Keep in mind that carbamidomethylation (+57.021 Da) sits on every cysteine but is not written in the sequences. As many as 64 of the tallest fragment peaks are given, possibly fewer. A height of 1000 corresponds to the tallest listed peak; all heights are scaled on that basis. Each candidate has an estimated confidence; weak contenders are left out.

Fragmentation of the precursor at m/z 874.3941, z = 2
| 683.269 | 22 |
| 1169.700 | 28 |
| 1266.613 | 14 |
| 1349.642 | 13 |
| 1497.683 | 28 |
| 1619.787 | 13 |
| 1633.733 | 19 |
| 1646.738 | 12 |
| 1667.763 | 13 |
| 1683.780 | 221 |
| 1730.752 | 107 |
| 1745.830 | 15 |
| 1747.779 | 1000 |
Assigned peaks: 683.27: b5+, 1349.64: y12+, 1633.73: y14+, 1747.78: precursor+
Likeliest peptide: NHM(+15.99)HFGAITCAM(+15.99)GIR
Estimated probability: 0.60
Other contenders: something unlisted (confidence 0.40)
Observed mass: 1746.774 Da

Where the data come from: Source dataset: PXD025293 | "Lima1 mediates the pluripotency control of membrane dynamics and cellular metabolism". The sample material stems from Mus musculus. Proximity-biotinylated lysates (1 mg) digested with LysC/trypsin; biotinylated peptides enriched with anti-biotin antibody beads; C18 Stage tips; nanoElute C18 90 min gradient; timsTOF Pro positive mode PASEF. Sample conditions: treatment: proximity-dependent biotinylation of Lima1 interactors; extract: anti-biotin antibody enrichment of biotinylated peptides. Proteins were cut into peptides with trypsin. Spectra from timsTOF Pro. Charge deconvolution was applied to those fragments whose charge was readable.